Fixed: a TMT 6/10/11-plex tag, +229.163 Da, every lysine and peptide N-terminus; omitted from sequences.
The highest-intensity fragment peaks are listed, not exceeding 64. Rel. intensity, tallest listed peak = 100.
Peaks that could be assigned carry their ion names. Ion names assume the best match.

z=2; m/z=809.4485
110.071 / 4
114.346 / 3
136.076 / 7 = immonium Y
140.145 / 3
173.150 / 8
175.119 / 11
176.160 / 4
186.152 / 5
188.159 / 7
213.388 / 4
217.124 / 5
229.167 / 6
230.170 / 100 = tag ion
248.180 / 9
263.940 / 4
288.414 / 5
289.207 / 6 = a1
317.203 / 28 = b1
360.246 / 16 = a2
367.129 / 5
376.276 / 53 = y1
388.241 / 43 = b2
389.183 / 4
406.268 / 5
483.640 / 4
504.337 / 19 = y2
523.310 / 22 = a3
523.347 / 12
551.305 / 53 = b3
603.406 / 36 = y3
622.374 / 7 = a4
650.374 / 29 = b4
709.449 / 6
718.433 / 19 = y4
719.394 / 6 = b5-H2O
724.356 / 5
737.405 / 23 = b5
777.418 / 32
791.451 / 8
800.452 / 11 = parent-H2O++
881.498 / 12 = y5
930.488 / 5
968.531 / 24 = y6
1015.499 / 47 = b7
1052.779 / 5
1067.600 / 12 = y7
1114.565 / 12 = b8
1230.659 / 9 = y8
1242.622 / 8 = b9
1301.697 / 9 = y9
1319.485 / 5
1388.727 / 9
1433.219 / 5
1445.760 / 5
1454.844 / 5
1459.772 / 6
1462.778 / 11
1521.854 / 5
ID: SAYVSYDVQK
Reliability: 99%
Lower-ranked matches: none
Modifications: only the fixed ones | Calculated mass: 1616.8816 Da | Mass error: +0.5 ppm | Bonds covered: 9 of 9 | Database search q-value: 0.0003 | Precursor neutral mass: 1616.882 Da | Order taken from the database: none

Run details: Species sampled: Canis lupus familiaris. Sample details: strain: MDCK-II. Protease for the digest: trypsin. Measurements were performed with Orbitrap Fusion Lumos as the instrument.